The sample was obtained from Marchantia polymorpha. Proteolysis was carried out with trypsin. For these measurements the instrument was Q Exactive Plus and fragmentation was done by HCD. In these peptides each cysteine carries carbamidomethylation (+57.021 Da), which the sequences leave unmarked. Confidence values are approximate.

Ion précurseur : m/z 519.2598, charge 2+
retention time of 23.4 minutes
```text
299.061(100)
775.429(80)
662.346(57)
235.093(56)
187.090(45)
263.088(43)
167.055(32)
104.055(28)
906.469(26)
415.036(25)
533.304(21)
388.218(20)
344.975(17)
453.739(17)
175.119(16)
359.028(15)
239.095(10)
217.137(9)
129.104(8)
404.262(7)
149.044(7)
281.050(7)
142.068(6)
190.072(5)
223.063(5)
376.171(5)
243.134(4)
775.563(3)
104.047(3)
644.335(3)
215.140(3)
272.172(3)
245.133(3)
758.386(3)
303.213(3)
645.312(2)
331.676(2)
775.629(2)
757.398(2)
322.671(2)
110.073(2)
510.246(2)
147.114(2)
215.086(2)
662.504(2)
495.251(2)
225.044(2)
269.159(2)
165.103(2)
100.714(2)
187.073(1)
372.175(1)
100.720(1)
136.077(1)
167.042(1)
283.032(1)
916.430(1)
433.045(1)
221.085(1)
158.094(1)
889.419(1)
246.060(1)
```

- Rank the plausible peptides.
  MMIEETKR
ID confidence: 99%

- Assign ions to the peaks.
  * 775.43 = y6
* 662.35 = y5
* 235.09 = a2
* 263.09 = b2
* 104.06 = immonium M
* 906.47 = y7
* 533.30 = y4
* 388.22 = y6^2+
* 453.74 = y7^2+
* 175.12 = y1
* 217.14 = internal-MI-28
* 404.26 = y3
* 376.17 = b3
* 243.13 = internal-IE
* 644.34 = y5-18
* 215.14 = internal-IE-28
* 245.13 = internal-MI
* 303.21 = y2
* 331.68 = y5^2+
* 322.67 = y5-18^2+
* 372.18 = internal-IEE
* 158.09 = y1-17

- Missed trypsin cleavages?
  1 found, after K7.

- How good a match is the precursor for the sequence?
  A theoretical m/z of 519.2595 puts the error at +0.5 ppm.

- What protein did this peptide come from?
  T-complex protein 1 subunit epsilon (AXG93_392s1240, A0A176WSJ9), residues 389 to 396.